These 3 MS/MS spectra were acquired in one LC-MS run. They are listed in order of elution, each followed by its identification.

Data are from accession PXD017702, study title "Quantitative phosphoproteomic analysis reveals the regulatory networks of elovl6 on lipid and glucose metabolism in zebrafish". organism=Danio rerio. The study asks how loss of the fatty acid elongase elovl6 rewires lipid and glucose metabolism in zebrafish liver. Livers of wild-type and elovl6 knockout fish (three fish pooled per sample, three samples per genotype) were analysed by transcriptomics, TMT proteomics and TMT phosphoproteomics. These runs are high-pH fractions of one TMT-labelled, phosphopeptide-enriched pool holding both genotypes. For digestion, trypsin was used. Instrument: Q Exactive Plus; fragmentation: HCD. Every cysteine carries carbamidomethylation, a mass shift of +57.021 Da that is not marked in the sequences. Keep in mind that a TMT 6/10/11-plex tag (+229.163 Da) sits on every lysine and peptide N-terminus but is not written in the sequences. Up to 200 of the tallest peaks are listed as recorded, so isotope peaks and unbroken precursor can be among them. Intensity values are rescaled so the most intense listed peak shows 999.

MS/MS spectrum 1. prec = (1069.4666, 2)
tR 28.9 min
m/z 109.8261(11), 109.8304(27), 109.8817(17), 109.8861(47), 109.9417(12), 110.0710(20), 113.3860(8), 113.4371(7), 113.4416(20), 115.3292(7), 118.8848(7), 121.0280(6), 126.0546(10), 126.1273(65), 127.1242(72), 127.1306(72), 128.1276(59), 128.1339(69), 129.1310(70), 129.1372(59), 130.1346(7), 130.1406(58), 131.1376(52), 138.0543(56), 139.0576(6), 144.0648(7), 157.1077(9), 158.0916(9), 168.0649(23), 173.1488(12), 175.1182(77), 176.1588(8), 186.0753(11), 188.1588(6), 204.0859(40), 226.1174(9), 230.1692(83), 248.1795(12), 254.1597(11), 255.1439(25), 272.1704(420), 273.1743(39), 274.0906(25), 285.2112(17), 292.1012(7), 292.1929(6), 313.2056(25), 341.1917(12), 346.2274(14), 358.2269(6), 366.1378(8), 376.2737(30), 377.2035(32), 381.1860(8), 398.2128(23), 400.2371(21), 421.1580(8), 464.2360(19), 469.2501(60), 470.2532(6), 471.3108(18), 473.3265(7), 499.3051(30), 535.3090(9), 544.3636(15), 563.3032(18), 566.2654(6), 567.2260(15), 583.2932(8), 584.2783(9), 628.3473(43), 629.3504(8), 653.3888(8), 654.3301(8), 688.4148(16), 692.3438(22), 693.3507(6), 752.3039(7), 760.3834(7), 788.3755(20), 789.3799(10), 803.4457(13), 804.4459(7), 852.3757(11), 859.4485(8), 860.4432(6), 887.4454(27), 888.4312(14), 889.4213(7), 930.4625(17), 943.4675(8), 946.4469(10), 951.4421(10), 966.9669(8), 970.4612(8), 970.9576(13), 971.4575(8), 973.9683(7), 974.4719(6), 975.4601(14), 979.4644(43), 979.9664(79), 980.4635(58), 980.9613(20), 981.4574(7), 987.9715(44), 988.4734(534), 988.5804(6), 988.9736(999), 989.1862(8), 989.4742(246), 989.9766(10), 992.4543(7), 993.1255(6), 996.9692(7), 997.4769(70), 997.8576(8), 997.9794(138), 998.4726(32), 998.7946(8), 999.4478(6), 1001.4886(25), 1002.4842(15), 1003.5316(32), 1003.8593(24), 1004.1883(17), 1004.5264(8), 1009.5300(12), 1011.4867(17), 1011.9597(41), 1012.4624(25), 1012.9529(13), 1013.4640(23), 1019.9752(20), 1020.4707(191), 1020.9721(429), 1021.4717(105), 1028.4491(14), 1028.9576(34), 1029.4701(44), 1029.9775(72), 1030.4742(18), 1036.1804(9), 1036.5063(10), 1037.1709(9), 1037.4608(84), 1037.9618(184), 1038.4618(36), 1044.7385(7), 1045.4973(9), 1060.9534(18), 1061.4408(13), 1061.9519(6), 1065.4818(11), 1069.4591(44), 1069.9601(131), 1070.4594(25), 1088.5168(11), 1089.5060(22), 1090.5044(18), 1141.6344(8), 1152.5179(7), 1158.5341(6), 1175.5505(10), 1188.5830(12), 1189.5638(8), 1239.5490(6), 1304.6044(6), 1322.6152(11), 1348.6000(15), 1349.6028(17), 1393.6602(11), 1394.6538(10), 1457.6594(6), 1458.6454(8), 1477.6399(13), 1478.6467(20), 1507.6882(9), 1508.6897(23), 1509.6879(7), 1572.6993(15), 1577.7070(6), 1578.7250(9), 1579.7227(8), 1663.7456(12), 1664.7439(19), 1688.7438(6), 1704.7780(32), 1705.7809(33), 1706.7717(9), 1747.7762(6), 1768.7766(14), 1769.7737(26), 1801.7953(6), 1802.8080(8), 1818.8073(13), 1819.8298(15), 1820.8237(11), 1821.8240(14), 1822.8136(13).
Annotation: precursor-H3PO4++ isotope (1020.9721); y2 (272.1704); precursor-H3PO4++ (1020.4707); precursor-CH4SO++ isotope (1037.9618); precursor-H3PO4++ 2nd isotope (1021.4717); precursor-CH4SO++ (1037.4608); tag ion (230.1692); y1 (175.1182); reporter ion (127.1306); reporter ion (127.1242); reporter ion (129.1310); reporter ion (128.1339); reporter ion (126.1273); y5-H3PO4 (469.2501); reporter ion (128.1276); reporter ion (129.1372); reporter ion (130.1406); reporter ion (131.1376); precursor++ (1069.4591); b4-CH4SO (628.3473); y2 isotope (273.1743); precursor-CH4SO++ 2nd isotope (1038.4618); b1 (377.2035); b3-CH4SO (499.3051); b6-CH4SO (887.4454); b15-H3PO4 isotope (1769.7737); y2-NH3 (255.1439); b7-CH4SO (1001.4886); y4-H3PO4 (398.2128); b4 (692.3438); y11-H3PO4 (1089.5060); b2-CH4SO (400.2371); y14-H3PO4 isotope (1478.6467); b5-CH4SO (788.3755); y16-H3PO4 isotope (1664.7439); b2 (464.2360); precursor-NH3++ (1060.9534); b3 (563.3032); y11-H3PO4 isotope (1090.5044); y13-H3PO4 isotope (1349.6028); y13-H3PO4 (1348.6000); y5 (567.2260); b7-CH4SO isotope (1002.4842); y10-H3PO4 (975.4601); b15-H3PO4 (1768.7766); y9-H3PO4 (888.4312); y14-H3PO4 (1477.6399); y3-H3PO4 (341.1917); y16-H3PO4 (1663.7456); b7 (1065.4818); b8-CH4SO (1088.5168); b11-CH4SO (1393.6602); b5 (852.3757); b10-CH4SO (1322.6152); y2-H2O (254.1597); b6 (951.4421); b11-CH4SO isotope (1394.6538); b5-CH4SO isotope (789.3799); b9-CH4SO (1175.5505); y1-H2O (157.1077); a3 (535.3090); b12-CH4SO (1507.6882); b13-CH4SO (1578.7250); y1-NH3 (158.0916); y3-H2O (421.1580); b13-CH4SO isotope (1579.7227); b4-CH4SO isotope (629.3504); y7-H3PO4 (654.3301); y6-H3PO4 (583.2932); reporter ion (130.1346); y7 (752.3039); b8 (1152.5179); b11 (1457.6594); b4 isotope (693.3507); b9 (1239.5490); y5-H3PO4 isotope (470.2532)
Sequences that fit: {"M(+15.99)SVECVNSSFANAGS(+79.97)PR": 0.99}
Modified residues: oxidation on M1 and phosphorylation on S15
Precursor mass error: +0.7 ppm
Source protein: Enhancer of mRNA-decapping protein 4 (edc4, Q1LUT1)
Protein's organism: Danio rerio
Neutral mass: 2136.919 Da

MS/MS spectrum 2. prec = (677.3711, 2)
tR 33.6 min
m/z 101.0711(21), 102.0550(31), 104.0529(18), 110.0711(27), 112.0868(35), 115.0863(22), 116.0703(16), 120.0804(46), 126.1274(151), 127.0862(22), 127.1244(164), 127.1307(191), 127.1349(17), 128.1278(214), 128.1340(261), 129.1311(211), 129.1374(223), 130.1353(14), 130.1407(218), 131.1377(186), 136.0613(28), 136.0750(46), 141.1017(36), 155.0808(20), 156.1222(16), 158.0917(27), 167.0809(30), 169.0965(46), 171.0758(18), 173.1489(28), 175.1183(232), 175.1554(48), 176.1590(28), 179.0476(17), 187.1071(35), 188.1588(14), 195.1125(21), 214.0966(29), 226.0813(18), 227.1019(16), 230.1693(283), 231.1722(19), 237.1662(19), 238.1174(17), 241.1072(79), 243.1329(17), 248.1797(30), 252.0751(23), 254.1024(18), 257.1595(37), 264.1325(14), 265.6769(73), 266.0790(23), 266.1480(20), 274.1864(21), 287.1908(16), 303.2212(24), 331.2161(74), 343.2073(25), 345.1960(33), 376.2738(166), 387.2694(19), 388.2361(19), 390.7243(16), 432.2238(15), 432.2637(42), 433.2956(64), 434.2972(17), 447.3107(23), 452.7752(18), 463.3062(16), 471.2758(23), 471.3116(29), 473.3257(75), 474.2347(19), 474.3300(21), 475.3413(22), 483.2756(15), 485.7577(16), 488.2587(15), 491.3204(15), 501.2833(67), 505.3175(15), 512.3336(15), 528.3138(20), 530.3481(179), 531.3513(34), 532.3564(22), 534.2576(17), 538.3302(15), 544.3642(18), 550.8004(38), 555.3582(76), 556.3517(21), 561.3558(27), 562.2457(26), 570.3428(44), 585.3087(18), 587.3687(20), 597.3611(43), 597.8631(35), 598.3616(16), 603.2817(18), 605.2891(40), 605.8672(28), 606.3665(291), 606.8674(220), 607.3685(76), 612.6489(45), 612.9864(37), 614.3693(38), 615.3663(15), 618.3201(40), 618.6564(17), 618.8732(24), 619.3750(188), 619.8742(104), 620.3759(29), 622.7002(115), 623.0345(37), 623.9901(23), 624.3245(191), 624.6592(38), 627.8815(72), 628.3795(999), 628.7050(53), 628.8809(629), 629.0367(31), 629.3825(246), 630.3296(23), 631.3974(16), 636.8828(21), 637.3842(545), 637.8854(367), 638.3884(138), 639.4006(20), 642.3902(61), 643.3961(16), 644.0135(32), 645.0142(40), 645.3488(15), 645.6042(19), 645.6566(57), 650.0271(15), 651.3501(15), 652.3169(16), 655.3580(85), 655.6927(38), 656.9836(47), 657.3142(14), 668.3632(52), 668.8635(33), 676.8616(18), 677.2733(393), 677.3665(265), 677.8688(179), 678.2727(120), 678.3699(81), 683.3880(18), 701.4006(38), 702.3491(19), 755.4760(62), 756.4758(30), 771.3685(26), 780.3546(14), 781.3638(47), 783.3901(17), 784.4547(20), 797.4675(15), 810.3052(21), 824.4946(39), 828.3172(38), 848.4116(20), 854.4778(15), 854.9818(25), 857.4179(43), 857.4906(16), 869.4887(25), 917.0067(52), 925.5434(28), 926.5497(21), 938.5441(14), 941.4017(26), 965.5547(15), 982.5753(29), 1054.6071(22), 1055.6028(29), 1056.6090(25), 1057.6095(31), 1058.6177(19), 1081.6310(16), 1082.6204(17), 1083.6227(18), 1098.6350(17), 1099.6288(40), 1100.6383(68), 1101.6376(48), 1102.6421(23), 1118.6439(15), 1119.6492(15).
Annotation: precursor-H3PO4++ (628.3795); precursor-H3PO4++ isotope (628.8809); tag ion (230.1693); precursor++ (677.3665); reporter ion (128.1340); precursor-H3PO4++ 2nd isotope (629.3825); y1 (175.1183); reporter ion (129.1374); reporter ion (130.1407); reporter ion (128.1278); reporter ion (129.1311); reporter ion (127.1307); reporter ion (131.1377); precursor++ isotope (677.8688); reporter ion (127.1244); reporter ion (126.1274); precursor++ 2nd isotope (678.3699); y5 (555.3582); b1 (331.2161); b3-H3PO4 (501.2833); y7 (755.4760); y6 (642.3902); precursor-H2O++ (668.3632); b5-H2O (781.3638); b2 (432.2637); y8-H3PO4 (824.4946); b4-H3PO4 (614.3693); b5-H3PO4 (701.4006); y2-NH3 (257.1595); imm(R-NH3) (112.0868); precursor-H2O++ isotope (668.8635); y7 isotope (756.4758); b8-H3PO4 (982.5753); y9-H3PO4 (925.5434); y1-NH3 (158.0917); b7-H3PO4 (869.4887); a1 (303.2212); y2 (274.1864); y9-H3PO4 isotope (926.5497); y3 (387.2694); tag ion isotope (231.1722); reporter ion (127.1349); y6 isotope (643.3961); b9-H3PO4 (1081.6310); y5-NH3 (538.3302); reporter ion (130.1353)
Sequences that fit: {"TTS(+79.97)ISPALVR": 0.99}
Modified residues: phosphorylation on S3
Precursor mass error: +0.6 ppm
Source protein: non-specific serine/threonine protein kinase (tnikb, A0A8M2BA19)
Protein's organism: Danio rerio
Neutral mass: 1352.728 Da

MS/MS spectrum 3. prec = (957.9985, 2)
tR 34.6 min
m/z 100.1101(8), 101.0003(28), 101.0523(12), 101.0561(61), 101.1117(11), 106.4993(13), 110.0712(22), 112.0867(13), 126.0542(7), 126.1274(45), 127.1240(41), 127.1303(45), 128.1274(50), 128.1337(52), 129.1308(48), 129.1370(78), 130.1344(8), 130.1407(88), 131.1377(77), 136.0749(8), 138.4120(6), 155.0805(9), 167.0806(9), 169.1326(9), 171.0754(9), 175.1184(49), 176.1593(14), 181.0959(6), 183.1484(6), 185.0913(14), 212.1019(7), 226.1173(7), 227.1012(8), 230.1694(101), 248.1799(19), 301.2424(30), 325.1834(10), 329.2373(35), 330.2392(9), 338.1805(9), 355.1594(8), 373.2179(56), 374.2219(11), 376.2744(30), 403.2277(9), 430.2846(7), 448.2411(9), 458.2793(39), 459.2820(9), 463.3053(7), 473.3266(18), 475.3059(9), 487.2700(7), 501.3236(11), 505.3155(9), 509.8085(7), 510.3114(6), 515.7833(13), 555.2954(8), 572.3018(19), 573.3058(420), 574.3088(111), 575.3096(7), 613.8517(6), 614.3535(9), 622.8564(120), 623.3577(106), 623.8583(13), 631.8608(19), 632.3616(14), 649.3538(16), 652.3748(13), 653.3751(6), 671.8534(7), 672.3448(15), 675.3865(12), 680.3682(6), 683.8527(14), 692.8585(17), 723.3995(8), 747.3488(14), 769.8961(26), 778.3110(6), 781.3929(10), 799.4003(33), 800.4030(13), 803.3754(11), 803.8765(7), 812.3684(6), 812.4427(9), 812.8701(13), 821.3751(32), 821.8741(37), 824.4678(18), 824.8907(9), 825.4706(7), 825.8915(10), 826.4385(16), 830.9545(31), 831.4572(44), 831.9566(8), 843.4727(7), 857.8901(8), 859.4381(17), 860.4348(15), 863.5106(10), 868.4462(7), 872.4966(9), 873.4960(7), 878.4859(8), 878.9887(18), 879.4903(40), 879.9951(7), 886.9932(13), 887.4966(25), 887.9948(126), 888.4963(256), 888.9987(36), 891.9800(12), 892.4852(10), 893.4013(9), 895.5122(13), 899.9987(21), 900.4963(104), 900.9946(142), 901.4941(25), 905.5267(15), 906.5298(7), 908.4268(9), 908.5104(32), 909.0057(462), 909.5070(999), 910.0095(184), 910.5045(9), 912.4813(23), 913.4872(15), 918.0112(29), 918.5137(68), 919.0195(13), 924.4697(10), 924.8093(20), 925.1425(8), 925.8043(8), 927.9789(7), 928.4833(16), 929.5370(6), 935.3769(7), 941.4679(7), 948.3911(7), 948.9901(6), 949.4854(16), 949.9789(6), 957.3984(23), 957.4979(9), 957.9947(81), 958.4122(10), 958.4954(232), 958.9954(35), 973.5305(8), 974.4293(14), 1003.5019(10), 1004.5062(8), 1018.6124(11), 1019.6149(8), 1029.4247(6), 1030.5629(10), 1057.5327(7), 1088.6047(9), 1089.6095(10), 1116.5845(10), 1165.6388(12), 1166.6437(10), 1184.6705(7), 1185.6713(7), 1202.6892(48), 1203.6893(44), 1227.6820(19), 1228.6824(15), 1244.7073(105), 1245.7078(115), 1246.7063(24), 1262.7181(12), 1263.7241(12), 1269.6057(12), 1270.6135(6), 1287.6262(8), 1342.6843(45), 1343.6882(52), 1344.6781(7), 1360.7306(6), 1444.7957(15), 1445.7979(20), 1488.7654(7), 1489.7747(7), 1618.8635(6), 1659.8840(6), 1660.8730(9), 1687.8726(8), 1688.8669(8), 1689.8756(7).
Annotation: precursor-H3PO4++ isotope (909.5070); precursor-H3PO4++ (909.0057); b3 (573.3058); precursor-H3PO4++ 2nd isotope (910.0095); y11-H3PO4++ (622.8564); y11-H3PO4 isotope (1245.7078); b3 isotope (574.3088); y11-H3PO4++ isotope (623.3577); y11-H3PO4 (1244.7073); tag ion (230.1694); reporter ion (130.1407); precursor++ (957.9947); reporter ion (129.1370); reporter ion (131.1377); y3 (373.2179); reporter ion (128.1337); y11 isotope (1343.6882); reporter ion (128.1274); y1 (175.1184); reporter ion (129.1308); y11 (1342.6843); reporter ion (126.1274); reporter ion (127.1303); reporter ion (127.1240); b2 (458.2793); b1 (329.2373); b5 (799.4003); a1 (301.2424); y11-H3PO4 2nd isotope (1246.7063); b6 (912.4813); b11-H3PO4 isotope (1445.7979); precursor-NH3++ (949.4854); b6 isotope (913.4872); b11-H3PO4 (1444.7957); y8-H3PO4 (905.5267); b5 isotope (800.4030); y11-H3PO4++ 2nd isotope (623.8583); imm(R-NH3) (112.0867); y6-H3PO4 (652.3748); b8 (1165.6388); y9-H3PO4 (1018.6124); y3 isotope (374.2219); y8 (1003.5019); b5-H2O (781.3929); y9 (1116.5845); b8 isotope (1166.6437); precursor-H3PO4++ 3rd isotope (910.5045); b1 isotope (330.2392); b2 isotope (459.2820); b3-H2O (555.2954); y8 isotope (1004.5062); reporter ion (130.1344); y9-H3PO4 isotope (1019.6149); a2 (430.2846); y8-H3PO4 isotope (906.5298); y13-H3PO4 isotope (1489.7747); b3 2nd isotope (575.3096); y13-H3PO4 (1488.7654); y9-H3PO4++ (509.8085); y12-H3PO4++ (680.3682); y9-H3PO4++ isotope (510.3114); precursor-H2O++ (948.9901); precursor-NH3++ isotope (949.9789); y6-H3PO4 isotope (653.3751)
Sequences that fit: {"VEDPEIPRPLS(+79.97)PTR": 0.98}
Modified residues: phosphorylation on S11
Precursor mass error: +0.5 ppm
Source protein: Protein phosphatase 1, regulatory subunit 13-like (ppp1r13l, Q1L9A3)
Protein's organism: Danio rerio
Neutral mass: 1913.982 Da